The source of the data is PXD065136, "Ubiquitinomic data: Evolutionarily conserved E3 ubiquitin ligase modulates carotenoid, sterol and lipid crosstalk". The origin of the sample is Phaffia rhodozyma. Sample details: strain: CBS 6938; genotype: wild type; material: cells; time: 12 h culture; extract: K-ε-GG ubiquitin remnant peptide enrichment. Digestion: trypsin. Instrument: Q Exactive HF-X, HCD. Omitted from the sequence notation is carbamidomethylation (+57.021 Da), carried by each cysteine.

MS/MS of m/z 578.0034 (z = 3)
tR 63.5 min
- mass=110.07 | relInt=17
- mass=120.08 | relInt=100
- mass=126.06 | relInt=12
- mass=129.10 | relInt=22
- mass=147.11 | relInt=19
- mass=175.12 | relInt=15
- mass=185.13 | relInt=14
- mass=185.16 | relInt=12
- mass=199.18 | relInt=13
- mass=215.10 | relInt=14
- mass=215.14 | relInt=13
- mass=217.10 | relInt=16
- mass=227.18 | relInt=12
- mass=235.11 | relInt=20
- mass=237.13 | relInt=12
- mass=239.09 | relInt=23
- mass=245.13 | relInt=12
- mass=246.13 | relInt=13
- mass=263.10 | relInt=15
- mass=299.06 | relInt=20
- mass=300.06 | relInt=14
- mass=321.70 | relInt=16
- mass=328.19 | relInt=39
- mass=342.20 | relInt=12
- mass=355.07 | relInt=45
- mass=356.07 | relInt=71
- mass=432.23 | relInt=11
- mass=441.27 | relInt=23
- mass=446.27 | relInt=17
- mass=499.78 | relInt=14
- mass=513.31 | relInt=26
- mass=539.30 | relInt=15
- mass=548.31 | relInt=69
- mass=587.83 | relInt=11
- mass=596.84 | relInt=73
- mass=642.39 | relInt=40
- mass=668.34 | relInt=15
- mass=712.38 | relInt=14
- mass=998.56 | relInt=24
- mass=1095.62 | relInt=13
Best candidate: VDILVPPPSATPVGK[GG]K
ID confidence: 98%
Modifications: a diglycine remnant of ubiquitin on K15 | Elemental formula: C79H134N20O23 | Calculated monoisotopic mass: 1730.9931 Da | Mass error: -2.7 ppm | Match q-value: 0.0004 | Protein's organism: Phaffia rhodozyma | Neutral mass: 1730.988 Da
Labelled peaks: y1-H2O (129.10), y1 (147.11), int(IL-CO) (199.18), b2 (215.10), int(IL) (227.18), y5^2+ (321.70), b3 (328.19), int(DIL) (342.20), b4 (441.27), y3 (446.27), y9^2+ (499.78), y10-H2O^2+ (539.30), y10^2+ (548.31), y11-H2O^2+ (587.83), y11^2+ (596.84), y5 (642.39), y9 (998.56), y10 (1095.62)